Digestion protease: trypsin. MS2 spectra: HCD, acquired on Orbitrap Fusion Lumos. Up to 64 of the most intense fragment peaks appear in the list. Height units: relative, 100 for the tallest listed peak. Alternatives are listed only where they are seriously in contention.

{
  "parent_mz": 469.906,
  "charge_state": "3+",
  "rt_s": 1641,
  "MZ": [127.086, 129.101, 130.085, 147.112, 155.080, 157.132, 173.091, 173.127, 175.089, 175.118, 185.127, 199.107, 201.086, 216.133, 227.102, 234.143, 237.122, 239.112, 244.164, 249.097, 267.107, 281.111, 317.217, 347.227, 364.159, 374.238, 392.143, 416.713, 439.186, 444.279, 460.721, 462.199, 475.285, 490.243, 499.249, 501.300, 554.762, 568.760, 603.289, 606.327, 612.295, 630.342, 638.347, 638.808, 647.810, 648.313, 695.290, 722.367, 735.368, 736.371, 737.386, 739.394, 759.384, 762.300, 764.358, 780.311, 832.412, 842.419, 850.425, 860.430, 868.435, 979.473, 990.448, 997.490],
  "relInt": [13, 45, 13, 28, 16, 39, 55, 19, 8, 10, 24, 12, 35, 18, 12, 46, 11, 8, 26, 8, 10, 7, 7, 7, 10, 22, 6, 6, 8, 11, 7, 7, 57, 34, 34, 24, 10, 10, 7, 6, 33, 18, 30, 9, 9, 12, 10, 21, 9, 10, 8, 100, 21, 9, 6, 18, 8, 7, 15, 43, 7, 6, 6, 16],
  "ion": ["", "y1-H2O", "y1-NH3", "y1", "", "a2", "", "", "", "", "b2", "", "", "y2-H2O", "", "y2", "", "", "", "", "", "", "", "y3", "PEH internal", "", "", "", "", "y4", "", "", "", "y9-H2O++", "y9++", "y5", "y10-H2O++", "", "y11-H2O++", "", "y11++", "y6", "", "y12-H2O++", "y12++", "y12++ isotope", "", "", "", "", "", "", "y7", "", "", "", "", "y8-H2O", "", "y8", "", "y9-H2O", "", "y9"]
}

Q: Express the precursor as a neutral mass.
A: 1406.696 Da, obtained as 3 × (m/z − 1.00728).

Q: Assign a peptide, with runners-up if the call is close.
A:
1. IAPEHTEEGPLSK (confident, 99%)

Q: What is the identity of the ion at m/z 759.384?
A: The identity of the m/z 759.384 peak is y7: the last 7 residues (EEGPLSK), charge 1+.

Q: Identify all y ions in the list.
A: y1, y2, y3, y4, y5, y6, y7, y8, y9, y11 and y12.

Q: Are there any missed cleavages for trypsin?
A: No missed sites.

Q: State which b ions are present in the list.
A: b2.